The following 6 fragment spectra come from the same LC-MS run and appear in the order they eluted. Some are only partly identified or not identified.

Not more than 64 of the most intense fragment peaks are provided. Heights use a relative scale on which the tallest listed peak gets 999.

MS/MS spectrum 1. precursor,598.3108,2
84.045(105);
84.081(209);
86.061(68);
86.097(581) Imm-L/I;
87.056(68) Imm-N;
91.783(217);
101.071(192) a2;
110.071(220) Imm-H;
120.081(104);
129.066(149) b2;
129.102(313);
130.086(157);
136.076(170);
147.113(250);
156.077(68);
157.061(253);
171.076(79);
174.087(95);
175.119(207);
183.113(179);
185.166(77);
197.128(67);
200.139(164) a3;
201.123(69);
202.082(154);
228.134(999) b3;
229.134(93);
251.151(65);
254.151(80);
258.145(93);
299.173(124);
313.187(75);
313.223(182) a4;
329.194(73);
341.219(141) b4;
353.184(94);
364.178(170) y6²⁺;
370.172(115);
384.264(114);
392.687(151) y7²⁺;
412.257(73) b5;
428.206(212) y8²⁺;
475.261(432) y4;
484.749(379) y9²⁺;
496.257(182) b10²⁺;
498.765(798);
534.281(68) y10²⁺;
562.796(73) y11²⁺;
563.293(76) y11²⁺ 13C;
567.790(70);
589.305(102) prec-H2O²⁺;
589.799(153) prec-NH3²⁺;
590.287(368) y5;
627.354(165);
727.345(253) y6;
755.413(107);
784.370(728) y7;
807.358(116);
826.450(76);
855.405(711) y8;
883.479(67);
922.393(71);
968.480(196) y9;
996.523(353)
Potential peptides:
* AGVLAGHDNRVS (confidence 99%)
Matched intensity: 56%

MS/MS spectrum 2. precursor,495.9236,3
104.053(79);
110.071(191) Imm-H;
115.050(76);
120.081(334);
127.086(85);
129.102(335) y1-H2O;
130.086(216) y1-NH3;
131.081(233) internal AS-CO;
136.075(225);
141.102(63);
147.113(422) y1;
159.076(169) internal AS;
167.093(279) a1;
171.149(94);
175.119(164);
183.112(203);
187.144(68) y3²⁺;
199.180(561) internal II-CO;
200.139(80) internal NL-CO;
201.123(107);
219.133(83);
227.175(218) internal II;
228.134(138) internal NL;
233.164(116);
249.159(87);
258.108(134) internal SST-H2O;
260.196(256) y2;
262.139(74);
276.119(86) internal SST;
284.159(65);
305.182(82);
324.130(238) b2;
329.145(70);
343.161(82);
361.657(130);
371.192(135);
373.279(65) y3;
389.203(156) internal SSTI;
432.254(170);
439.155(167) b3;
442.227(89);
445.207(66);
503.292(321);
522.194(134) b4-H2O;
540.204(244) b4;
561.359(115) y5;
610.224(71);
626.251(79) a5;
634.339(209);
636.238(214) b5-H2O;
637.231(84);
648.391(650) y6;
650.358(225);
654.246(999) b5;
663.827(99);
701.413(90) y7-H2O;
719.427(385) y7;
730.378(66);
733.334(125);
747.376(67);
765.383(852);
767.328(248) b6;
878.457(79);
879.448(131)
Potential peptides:
* (+57.02)-HEDTNLASSTIIK (confidence 55%)
* H(+57.02)EDTNLASSTIIK (confidence 15%)

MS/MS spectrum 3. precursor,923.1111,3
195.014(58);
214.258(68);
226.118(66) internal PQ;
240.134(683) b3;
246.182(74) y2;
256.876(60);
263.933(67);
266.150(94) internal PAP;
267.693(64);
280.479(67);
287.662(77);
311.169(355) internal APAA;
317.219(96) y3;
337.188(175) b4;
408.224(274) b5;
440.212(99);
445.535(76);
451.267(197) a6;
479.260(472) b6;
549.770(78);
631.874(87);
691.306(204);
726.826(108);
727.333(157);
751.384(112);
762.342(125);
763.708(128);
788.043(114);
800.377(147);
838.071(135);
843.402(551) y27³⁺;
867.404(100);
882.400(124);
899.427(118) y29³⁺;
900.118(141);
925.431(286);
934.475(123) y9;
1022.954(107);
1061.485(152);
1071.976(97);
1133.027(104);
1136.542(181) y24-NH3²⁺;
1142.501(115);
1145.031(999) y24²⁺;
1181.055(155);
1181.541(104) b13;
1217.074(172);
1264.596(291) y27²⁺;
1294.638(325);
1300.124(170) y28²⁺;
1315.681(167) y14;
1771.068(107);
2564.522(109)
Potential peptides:
* APAPAAPAAAEPQAEAPAAAASSEQSVAVK with a calcium ion in place of two protons (+37.947 Da); the site is not settled (confidence 40%)

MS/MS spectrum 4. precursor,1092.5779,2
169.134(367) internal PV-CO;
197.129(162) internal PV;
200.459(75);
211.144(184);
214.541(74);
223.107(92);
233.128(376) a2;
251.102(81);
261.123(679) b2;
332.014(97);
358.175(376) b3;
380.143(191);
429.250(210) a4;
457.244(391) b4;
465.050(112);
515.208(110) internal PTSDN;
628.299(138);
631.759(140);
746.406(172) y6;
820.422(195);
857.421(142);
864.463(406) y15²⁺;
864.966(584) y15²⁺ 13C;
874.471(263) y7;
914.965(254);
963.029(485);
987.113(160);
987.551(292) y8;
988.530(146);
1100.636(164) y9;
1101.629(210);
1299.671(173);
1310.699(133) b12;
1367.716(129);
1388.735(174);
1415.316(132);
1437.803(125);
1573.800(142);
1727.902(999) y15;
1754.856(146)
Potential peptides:
* PYPVPTSDNILIQEQTQLK (confidence 90%)
Matched intensity: 60%

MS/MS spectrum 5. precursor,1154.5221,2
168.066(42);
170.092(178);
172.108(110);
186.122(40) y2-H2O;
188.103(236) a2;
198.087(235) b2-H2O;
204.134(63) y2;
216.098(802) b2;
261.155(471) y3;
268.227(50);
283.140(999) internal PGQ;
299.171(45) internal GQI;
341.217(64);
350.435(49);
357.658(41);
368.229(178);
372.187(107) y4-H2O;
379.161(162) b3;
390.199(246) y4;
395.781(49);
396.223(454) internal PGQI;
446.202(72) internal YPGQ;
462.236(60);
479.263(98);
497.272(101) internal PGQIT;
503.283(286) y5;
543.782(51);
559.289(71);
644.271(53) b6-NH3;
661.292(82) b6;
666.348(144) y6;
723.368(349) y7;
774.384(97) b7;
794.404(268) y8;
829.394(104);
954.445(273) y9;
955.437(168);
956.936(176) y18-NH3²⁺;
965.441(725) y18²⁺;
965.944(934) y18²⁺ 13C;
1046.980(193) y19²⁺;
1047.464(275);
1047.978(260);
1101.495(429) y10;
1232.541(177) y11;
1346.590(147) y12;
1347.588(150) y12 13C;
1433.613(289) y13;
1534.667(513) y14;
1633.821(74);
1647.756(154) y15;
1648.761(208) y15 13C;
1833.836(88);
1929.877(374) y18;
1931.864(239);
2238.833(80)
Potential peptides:
* (+57.02)-SAYPGQITSNMFC(+57.02)AGYLEGGK (confidence 65%)

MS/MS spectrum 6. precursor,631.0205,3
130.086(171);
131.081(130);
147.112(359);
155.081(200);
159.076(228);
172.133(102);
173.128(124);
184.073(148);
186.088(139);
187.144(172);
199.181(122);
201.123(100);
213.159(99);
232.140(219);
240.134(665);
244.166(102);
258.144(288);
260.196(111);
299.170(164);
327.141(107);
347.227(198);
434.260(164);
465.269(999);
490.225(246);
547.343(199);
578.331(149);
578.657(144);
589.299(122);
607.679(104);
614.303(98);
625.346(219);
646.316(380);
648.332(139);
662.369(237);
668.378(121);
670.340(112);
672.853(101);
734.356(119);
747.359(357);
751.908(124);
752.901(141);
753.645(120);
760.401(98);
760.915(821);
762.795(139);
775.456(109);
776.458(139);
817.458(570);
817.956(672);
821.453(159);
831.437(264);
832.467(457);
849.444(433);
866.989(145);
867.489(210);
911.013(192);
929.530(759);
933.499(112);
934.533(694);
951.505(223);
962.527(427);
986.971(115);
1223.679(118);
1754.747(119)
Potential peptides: no reliable match

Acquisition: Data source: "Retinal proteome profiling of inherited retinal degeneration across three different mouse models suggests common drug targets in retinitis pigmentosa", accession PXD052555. The origin of the sample is Mus musculus. The sample: material: retina; genotype: wild type; health: healthy; time: postnatal day 38; setting: dark rearing to postnatal day 28, then cyclic light rearing for 9 days; sex: female. Enzymatic digestion was performed using trypsin. Instrument = Q Exactive; fragmentation = HCD.